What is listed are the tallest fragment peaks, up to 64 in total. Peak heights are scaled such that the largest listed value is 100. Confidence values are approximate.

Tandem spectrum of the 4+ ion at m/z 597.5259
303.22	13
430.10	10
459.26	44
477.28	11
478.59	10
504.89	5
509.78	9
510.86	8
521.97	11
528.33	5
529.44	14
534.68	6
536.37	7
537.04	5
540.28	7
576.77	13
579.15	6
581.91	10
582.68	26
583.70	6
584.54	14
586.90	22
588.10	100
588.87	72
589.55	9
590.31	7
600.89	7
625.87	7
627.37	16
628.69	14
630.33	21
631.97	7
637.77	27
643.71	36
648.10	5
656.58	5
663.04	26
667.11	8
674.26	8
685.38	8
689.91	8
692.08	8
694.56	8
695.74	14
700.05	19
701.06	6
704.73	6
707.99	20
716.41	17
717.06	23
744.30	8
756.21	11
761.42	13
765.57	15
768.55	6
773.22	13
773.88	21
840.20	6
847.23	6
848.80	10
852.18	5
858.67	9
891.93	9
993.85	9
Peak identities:
m/z 303.22: y3
m/z 459.26: y5
m/z 674.26: y7
m/z 761.42: y8
m/z 700.05: y14 2+
m/z 768.55: y15 2+
m/z 588.10: y17 3+
m/z 627.37: b5
m/z 765.57: b13 2+
m/z 716.41: b13-H3PO4 2+
m/z 891.93: b16-H2O 2+
m/z 643.71: b17 3+ or y18 3+
m/z 695.74: b19 3+ or y19 3+
Candidate: STDRS[+79.9663]PQHGREPTPSSQGVGAR (confidence 0.45); alternatively S[+79.9663]TDRSPQHGREPTPSSQGVGAR (confidence 0.30); alternatively ST[+79.9663]DRSPQHGREPTPSSQGVGAR (confidence 0.20)
Precursor neutral mass: 2386.074 Da

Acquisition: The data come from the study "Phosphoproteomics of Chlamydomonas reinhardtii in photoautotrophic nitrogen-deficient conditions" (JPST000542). Recorded for this sample: organism: Chlamydomonas reinhardtii; material: cells; genotype: tar1-1 mutant; medium: photoautotrophic, nitrogen-deficient, air with 5% CO2. Enzyme used for proteolysis: trypsin. Acquisition was done on LTQ Orbitrap. Expect fragment mass errors of up to 0.5 m/z.